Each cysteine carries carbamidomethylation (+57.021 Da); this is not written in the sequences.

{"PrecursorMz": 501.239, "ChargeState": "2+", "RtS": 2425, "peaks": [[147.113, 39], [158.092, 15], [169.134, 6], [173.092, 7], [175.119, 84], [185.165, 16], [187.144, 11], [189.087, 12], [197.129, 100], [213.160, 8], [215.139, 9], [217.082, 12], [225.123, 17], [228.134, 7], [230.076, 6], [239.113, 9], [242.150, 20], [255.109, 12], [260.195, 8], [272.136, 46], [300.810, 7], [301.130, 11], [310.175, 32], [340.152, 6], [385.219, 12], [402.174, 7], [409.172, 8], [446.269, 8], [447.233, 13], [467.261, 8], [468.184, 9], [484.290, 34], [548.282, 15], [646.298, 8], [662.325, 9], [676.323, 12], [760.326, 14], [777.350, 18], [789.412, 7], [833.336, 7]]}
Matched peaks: [(147.113, "y1+"), (197.129, "a2+"), (225.123, "b2+"), (310.175, "y2+"), (340.152, "b3+"), (402.174, "THY internal"), (447.233, "y3+"), (468.184, "DNTH internal"), (548.282, "y4+"), (662.325, "y5+"), (760.326, "y6-NH3+"), (777.350, "y6+")]
Suggested sequence: [-17.0265]-QIDNTHYK
Probability correct: 0.99
Modifications: cyclisation to pyroglutamate on the N-terminus | Chemical formula: C44H64N12O15 | Matched intensity: 41% | Organism: Rattus norvegicus | Measured neutral mass: 1000.463 Da

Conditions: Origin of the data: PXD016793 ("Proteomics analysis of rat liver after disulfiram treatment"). Origin (species): Rattus norvegicus. The sample: strain: Sprague-Dawley; material: liver; treatment: disulfiram; dose: 100 mg/kg body weight; medium: standard diet; time: 12 weeks. Proteolysis was carried out with trypsin. Spectra were acquired by HCD fragmentation; the instrument was Q Exactive.